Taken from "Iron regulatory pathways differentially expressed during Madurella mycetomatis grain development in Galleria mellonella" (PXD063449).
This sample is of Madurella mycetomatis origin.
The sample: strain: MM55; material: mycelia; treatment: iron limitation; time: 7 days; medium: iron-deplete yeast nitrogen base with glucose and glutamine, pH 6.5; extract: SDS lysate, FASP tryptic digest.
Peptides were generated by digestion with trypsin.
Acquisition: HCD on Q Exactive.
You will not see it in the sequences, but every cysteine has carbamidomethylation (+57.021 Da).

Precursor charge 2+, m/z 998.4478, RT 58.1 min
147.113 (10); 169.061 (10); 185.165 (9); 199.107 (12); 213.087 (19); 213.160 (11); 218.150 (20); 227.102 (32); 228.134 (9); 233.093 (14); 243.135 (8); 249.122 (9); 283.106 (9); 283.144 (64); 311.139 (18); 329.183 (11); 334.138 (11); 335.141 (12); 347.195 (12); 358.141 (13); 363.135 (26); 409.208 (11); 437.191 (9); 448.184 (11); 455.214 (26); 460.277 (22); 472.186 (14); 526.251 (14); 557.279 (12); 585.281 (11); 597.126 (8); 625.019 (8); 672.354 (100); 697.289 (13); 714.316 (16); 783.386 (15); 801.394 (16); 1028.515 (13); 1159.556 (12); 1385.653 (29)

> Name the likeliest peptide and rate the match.
* YFEGNPEMNLEPDLEAK: highly likely, 90%

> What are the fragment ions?
ion	m/z
y1	147.113
PE-CO internal	199.107
PD internal	213.087
y2	218.150
PE internal	227.102
NL internal	228.134
LE internal	243.135
a2	283.144
b2	311.139
y3-H2O	329.183
FEG internal	334.138
y3	347.195
PEM internal	358.141
FEGN internal	448.184
LEPD internal	455.214
y4	460.277
NPEM internal	472.186
PDLEA internal	526.251
y6	672.354
PEMNLE internal	714.316
y7-H2O	783.386
y7	801.394
y9	1028.515
y10	1159.556
y12	1385.653

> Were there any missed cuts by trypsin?
Zero.

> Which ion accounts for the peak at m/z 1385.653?
m/z 1385.653: y12, the last 12 residues (PEMNLEPDLEAK), charge 1+.

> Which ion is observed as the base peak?
Ion: y6. m/z: 672.354. Corresponds to the last 6 residues (PDLEAK), charge 1+.

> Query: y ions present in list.
y1, y2, y3, y4, y6, y7, y9, y10 and y12.